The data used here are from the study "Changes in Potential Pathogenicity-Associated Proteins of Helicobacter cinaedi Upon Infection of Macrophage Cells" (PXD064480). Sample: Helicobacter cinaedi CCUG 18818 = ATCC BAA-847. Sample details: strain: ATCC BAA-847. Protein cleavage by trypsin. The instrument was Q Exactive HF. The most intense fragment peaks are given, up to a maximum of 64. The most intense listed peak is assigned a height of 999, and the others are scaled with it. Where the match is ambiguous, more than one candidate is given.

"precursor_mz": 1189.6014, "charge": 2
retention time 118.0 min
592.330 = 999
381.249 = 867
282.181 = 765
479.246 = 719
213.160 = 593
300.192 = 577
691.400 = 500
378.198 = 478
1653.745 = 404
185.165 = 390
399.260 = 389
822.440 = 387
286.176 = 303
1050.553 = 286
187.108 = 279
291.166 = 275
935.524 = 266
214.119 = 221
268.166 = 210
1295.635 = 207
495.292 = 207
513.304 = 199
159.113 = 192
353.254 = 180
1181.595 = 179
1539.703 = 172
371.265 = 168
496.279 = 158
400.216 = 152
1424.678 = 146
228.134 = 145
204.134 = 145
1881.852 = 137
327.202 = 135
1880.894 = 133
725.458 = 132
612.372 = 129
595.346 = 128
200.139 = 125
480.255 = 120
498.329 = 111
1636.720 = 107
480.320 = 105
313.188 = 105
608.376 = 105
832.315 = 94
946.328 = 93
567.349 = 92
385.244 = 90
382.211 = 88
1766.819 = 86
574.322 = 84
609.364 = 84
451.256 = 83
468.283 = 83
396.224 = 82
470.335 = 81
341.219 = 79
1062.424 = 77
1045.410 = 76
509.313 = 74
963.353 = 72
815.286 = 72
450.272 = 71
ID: LVSVVNINDENMDLMVLTSSGK, high
Modifications: none | Molecular formula: C100H172N26O36S2 | Explained intensity: 80% | Backbone bonds with an ion: 19 of 21 | Taxon: Helicobacter cinaedi | Order not shown by the fragments: L1-V2, G21-K22
Annotation:
| m/z | ion |
|---|---|
| 592.330 | y6 |
| 381.249 | b4-H2O |
| 282.181 | b3-H2O |
| 479.246 | y5 |
| 213.160 | b2 |
| 300.192 | b3 |
| 691.400 | y7 |
| 378.198 | y4 |
| 1653.745 | y15 |
| 185.165 | a2 |
| 399.260 | b4 |
| 822.440 | y8 |
| 286.176 | int. VSV |
| 1050.553 | y10 |
| 187.108 | y2-NH3 |
| 291.166 | y3 |
| 935.524 | y9 |
| 214.119 | int. VN |
| 268.166 | int. VSV-H2O |
| 1295.635 | y12 |
| 1181.595 | y11 |
| 1539.703 | y14 |
| 371.265 | a4 |
| 1424.678 | y13 |
| 228.134 | int. NI |
| 204.134 | y2 |
| 327.202 | int. VNI |
| 725.458 | b7 |
| 612.372 | b6 |
| 595.346 | b6-NH3 |
| 200.139 | int. NI-CO |
| 498.329 | b5 |
| 1636.720 | y15-NH3 |
| 480.320 | b5-H2O |
| 313.188 | int. VVN |
| 385.244 | int. VSVV |
| 1766.819 | y16 |
| 574.322 | y6-H2O |
| 470.335 | a5 |